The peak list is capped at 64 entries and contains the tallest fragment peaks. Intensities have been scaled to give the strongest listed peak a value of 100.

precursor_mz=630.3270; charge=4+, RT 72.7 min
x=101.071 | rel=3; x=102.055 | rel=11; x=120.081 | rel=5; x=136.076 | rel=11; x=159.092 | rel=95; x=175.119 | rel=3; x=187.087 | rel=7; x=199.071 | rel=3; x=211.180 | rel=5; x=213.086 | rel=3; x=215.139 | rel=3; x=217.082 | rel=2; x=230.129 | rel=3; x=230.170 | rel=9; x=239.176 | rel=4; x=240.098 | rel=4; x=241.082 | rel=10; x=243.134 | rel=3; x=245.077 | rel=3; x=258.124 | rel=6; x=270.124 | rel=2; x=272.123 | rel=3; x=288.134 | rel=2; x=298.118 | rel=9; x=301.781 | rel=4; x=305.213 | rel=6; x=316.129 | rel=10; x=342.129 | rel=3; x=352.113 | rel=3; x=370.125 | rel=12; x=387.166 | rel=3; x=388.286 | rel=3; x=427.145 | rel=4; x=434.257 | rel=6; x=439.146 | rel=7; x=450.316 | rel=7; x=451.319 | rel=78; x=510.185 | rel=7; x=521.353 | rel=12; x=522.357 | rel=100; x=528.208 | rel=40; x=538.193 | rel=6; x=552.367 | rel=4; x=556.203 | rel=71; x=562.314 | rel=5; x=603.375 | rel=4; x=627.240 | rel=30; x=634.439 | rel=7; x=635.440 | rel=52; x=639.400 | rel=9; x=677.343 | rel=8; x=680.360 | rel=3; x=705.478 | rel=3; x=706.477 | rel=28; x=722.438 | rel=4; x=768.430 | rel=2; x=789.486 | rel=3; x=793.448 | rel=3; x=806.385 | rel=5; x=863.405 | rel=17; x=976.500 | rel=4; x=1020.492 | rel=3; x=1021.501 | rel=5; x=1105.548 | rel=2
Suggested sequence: [TMTpro]-EQDEGLEQLEGTVM[Oxidation]STK[TMTpro]
Assignment confidence: 99%
Molecular formula: C93[13C]14H178N22[15N]4O40S | Backbone bonds with an ion: 9 of 16 | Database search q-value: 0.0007
Annotated peaks:
x=101.071 | rel=3 | ion=imm Q; x=102.055 | rel=11 | ion=imm E; x=120.081 | rel=5 | ion=n/a; x=136.076 | rel=11 | ion=n/a; x=159.092 | rel=95 | ion=n/a; x=175.119 | rel=3 | ion=n/a; x=187.087 | rel=7 | ion=n/a; x=199.071 | rel=3 | ion=n/a; x=211.180 | rel=5 | ion=n/a; x=213.086 | rel=3 | ion=n/a; x=215.139 | rel=3 | ion=n/a; x=217.082 | rel=2 | ion=n/a; x=230.129 | rel=3 | ion=n/a; x=230.170 | rel=9 | ion=n/a; x=239.176 | rel=4 | ion=n/a; x=240.098 | rel=4 | ion=n/a; x=241.082 | rel=10 | ion=n/a; x=243.134 | rel=3 | ion=n/a; x=245.077 | rel=3 | ion=n/a; x=258.124 | rel=6 | ion=n/a; x=270.124 | rel=2 | ion=n/a; x=272.123 | rel=3 | ion=n/a; x=288.134 | rel=2 | ion=n/a; x=298.118 | rel=9 | ion=n/a; x=301.781 | rel=4 | ion=n/a; x=305.213 | rel=6 | ion=intact tag; x=316.129 | rel=10 | ion=n/a; x=342.129 | rel=3 | ion=n/a; x=352.113 | rel=3 | ion=n/a; x=370.125 | rel=12 | ion=n/a; x=387.166 | rel=3 | ion=n/a; x=388.286 | rel=3 | ion=n/a; x=427.145 | rel=4 | ion=n/a; x=434.257 | rel=6 | ion=b1; x=439.146 | rel=7 | ion=n/a; x=450.316 | rel=7 | ion=n/a; x=451.319 | rel=78 | ion=y1; x=510.185 | rel=7 | ion=n/a; x=521.353 | rel=12 | ion=n/a; x=522.357 | rel=100 | ion=n/a; x=528.208 | rel=40 | ion=n/a; x=538.193 | rel=6 | ion=n/a; x=552.367 | rel=4 | ion=y2; x=556.203 | rel=71 | ion=n/a; x=562.314 | rel=5 | ion=b2; x=603.375 | rel=4 | ion=n/a; x=627.240 | rel=30 | ion=n/a; x=634.439 | rel=7 | ion=n/a; x=635.440 | rel=52 | ion=n/a; x=639.400 | rel=9 | ion=y3; x=677.343 | rel=8 | ion=b3; x=680.360 | rel=3 | ion=n/a; x=705.478 | rel=3 | ion=n/a; x=706.477 | rel=28 | ion=n/a; x=722.438 | rel=4 | ion=y4-64; x=768.430 | rel=2 | ion=y4-18; x=789.486 | rel=3 | ion=n/a; x=793.448 | rel=3 | ion=n/a; x=806.385 | rel=5 | ion=b4; x=863.405 | rel=17 | ion=b5; x=976.500 | rel=4 | ion=b6; x=1020.492 | rel=3 | ion=n/a; x=1021.501 | rel=5 | ion=n/a; x=1105.548 | rel=2 | ion=n/a

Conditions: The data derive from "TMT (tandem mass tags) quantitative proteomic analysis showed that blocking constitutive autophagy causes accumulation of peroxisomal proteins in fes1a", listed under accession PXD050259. The sample was obtained from Arabidopsis thaliana. Sample details: material: seedlings; medium: MS solid medium. Proteins were cut into peptides with trypsin. Run on Q Exactive HF, fragmented with HCD.